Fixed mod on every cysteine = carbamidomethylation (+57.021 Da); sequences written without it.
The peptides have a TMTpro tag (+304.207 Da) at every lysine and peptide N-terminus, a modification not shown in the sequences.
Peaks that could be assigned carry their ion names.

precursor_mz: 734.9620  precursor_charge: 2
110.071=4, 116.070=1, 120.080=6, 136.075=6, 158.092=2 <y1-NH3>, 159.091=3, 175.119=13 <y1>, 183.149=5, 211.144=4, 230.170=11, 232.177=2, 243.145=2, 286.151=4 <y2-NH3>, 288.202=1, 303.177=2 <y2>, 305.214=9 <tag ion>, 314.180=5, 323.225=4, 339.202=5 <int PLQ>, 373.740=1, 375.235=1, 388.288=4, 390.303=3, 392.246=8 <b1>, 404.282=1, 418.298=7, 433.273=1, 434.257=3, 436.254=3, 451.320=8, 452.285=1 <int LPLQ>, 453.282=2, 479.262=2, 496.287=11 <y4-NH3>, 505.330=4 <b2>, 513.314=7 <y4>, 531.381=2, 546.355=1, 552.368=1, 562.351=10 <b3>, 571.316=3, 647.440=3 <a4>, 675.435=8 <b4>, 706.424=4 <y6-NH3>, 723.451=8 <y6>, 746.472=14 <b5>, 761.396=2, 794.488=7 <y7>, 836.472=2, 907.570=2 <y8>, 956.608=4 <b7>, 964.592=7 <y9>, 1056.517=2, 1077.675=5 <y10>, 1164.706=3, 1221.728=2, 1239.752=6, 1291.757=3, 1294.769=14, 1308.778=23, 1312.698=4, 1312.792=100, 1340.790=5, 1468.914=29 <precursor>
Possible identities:
#1 SLGIAPLPLQR (high)
Modified residues: only the fixed ones
Chemical formula: C61[13C]7H118N16[15N]2O17
Theoretical neutral mass: 1467.9098 Da
Error: -0.2 ppm
Share of listed intensity explained: 39%
Backbone bonds with an ion: 8 of 10
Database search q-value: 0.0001
Source protein: Microtubule-associated protein 1S (Map1s, Q8C052)
Species: Mus musculus

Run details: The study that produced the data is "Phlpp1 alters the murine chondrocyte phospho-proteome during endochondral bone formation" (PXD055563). The sample is from Mus musculus. Recorded for this sample: material: chondrocytes; extract: total protein (unenriched); fraction: 04. Peptides were produced with trypsin as the protease. The instrument was Orbitrap Fusion Lumos.